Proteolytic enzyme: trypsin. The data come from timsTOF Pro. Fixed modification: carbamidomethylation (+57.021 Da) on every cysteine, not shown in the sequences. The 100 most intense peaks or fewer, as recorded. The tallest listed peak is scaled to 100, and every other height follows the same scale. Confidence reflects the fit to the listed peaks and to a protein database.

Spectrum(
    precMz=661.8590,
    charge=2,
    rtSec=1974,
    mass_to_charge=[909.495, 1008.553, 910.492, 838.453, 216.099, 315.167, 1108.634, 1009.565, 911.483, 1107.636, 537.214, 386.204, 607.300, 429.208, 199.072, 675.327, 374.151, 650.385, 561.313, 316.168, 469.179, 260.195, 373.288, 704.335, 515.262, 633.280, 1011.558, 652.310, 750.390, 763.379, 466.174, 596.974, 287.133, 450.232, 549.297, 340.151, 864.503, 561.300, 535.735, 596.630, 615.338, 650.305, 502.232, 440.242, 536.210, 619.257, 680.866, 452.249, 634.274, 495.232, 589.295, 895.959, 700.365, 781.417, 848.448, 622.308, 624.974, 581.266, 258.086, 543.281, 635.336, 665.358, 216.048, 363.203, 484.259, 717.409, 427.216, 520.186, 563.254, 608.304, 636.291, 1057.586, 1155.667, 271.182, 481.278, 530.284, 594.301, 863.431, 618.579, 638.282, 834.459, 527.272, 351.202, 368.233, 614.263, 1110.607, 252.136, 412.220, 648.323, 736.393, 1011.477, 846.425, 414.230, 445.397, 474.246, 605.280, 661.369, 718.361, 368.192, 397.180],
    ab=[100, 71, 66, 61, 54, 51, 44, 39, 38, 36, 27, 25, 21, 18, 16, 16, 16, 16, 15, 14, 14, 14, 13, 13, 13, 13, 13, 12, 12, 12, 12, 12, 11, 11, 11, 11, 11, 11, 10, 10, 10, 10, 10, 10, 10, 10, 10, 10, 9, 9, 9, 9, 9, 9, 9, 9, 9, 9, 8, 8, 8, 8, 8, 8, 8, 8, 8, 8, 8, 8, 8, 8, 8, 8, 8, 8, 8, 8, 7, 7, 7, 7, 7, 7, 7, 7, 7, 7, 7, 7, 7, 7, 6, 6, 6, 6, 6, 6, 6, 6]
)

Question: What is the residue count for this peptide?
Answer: Its length is 12 residues.

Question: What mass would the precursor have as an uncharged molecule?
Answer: Neutral mass: 1321.703 Da; formula: (m/z − 1.00728) × 2.

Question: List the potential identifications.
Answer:
#1 SQVVAGMNYLIK, 0.99

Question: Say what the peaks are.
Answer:
199.072,b2-NH3
216.099,b2
260.195,y2
315.167,b3
316.168,b3 isotope
373.288,y3
374.151,internal AGMN
414.230,b4
466.174,internal GMNY
650.385,y5
781.417,y6
838.453,y7
909.495,y8
910.492,y8 isotope
1008.553,y9
1009.565,y9 isotope
1107.636,y10
1108.634,y10 isotope

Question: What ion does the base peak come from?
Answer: m/z 909.495 is labelled y8, which refers to the last 8 residues (AGMNYLIK), charge 1+.